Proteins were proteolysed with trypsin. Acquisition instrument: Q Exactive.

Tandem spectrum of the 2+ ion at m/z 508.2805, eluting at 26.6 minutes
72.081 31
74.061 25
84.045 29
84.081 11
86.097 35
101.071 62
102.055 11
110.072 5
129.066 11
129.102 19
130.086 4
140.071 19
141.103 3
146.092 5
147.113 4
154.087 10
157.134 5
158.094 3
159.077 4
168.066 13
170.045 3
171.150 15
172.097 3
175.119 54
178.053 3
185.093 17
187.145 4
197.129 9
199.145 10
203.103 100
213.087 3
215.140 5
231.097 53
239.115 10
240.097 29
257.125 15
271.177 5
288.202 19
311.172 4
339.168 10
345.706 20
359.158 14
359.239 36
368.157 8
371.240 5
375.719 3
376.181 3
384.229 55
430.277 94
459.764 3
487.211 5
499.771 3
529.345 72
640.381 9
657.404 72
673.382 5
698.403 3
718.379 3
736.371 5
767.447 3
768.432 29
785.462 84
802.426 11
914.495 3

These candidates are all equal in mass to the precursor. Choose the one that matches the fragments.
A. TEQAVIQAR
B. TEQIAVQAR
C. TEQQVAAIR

Which one? C, TEQQVAAIR. Matched b and y ions stand at 6 for A, 6 for B and 10 for C.

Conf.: 99%
Interpreted peaks: y1 at 175.119, y2 at 288.202, y3 at 359.239, y4 at 430.277, y5 at 529.345, y6 at 657.404, y7 at 785.462, b2 at 231.097, b3 at 359.158, b4 at 487.211, y1-NH3 at 158.094, y2-NH3 at 271.177, y6-NH3 at 640.381, y7-NH3 at 768.432, b2-H2O at 213.087, a1 at 74.061, a2 at 203.103, p-NH3^2 at 499.771, int QQ at 257.125, imm V at 72.081, imm E-H2O at 84.045, imm L/I at 86.097, imm Q at 101.071, imm E at 102.055